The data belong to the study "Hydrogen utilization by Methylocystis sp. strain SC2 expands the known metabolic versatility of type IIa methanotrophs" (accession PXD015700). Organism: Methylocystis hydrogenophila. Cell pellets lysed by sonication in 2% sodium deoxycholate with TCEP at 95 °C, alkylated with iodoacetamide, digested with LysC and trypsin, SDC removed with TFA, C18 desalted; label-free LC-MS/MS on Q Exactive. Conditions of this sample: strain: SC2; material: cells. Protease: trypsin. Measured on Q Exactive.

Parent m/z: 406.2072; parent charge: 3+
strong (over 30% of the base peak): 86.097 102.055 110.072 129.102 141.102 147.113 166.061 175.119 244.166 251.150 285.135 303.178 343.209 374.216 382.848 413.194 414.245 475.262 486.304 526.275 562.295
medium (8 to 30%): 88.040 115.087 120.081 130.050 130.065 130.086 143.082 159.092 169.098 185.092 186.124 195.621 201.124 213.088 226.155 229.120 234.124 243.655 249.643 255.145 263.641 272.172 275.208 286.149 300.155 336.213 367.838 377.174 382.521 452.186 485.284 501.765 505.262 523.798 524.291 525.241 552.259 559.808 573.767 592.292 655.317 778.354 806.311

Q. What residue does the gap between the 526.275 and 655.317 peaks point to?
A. The spacing of 129.042 matches glutamate (E), whose residue mass is 129.043.

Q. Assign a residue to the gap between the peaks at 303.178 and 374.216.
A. With a residue mass of 71.037, alanine (A) matches the gap of 71.038.

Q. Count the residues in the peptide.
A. Residues: 10.

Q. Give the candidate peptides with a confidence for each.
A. FHQLESTAQR
Confidence in the match: almost certain, 99%

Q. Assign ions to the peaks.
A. 86.097 is imm L/I, 102.055 is imm E, 110.072 is imm H, 120.081 is imm F, 175.119 is y1, 263.641 is b4^2, 285.135 is b2, 286.149 is y2-17, 303.178 is y2, 374.216 is y3, 413.194 is b3, 475.262 is y4, 526.275 is b4, 562.295 is y5, 655.317 is b5

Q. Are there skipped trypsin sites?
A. The peptide contains none.

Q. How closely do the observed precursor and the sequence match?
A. The m/z calculates to 406.2072, so the error is +0.1 ppm.

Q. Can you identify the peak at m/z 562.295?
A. m/z: 562.295 | Ion: y5 | Description: the last 5 residues (STAQR), charge 1+